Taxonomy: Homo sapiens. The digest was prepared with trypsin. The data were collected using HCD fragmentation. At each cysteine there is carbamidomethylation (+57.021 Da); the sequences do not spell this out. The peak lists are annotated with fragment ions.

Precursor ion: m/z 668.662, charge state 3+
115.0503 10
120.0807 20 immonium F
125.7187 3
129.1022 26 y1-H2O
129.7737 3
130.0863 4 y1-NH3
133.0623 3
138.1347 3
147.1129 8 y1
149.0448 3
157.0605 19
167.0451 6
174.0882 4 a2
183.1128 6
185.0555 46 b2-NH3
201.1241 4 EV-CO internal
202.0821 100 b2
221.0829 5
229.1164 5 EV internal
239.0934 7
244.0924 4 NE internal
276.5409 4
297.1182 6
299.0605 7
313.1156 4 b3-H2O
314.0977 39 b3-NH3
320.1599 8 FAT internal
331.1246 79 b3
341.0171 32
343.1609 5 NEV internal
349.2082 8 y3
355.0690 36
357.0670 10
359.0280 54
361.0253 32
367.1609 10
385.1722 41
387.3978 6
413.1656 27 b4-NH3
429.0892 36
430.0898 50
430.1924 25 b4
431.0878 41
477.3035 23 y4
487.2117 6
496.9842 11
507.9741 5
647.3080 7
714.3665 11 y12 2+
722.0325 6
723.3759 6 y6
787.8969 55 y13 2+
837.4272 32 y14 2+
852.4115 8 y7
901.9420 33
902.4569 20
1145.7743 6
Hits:
#1 SNEVFATFKQEMDKTTK (99%)
Formula: C87H138N22O30S
Monoisotopic mass: 2002.9670 Da
Cleavages seen: 9 of 16
From protein: Beta-taxilin (TXLNB, Q8N3L3)
Protein's organism: Homo sapiens
Residues the ladder does not order: S1-N2, A6-Q10, M12-D13